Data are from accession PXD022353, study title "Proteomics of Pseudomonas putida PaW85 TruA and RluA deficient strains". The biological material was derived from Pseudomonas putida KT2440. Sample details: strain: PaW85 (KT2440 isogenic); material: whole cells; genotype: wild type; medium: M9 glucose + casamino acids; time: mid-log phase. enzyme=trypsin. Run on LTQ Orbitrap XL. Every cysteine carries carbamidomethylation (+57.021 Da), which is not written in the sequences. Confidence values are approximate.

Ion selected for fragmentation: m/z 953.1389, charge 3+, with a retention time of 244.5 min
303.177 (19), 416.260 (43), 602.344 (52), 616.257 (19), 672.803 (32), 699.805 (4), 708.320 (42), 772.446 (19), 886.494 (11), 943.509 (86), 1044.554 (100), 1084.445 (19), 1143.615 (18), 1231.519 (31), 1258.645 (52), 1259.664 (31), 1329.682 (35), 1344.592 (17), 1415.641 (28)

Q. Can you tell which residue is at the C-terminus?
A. It is arginine (R).

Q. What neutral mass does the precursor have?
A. The neutral mass is 2856.395 Da, from (m/z − 1.00728) × 3.

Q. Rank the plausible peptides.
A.
  GANSNMHATEAFLALADVTGNGLWLQR, 0.99

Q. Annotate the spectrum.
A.
m/z 303.18: y2
m/z 416.26: y3
m/z 602.34: y4
m/z 772.45: y6
m/z 886.49: y7
m/z 943.51: y8
m/z 1044.55: y9
m/z 1143.62: y10
m/z 1258.65: y11
m/z 1329.68: y12
m/z 1084.45: b11
m/z 1231.52: b12
m/z 616.26: b12²⁺
m/z 1344.59: b13
m/z 672.80: b13²⁺
m/z 1415.64: b14
m/z 708.32: b14²⁺
m/z 699.81: b14-NH3²⁺

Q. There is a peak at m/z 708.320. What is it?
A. The ion b14²⁺ accounts for m/z 708.320: the first 14 residues (GANSNMHATEAFLA), charge 2+.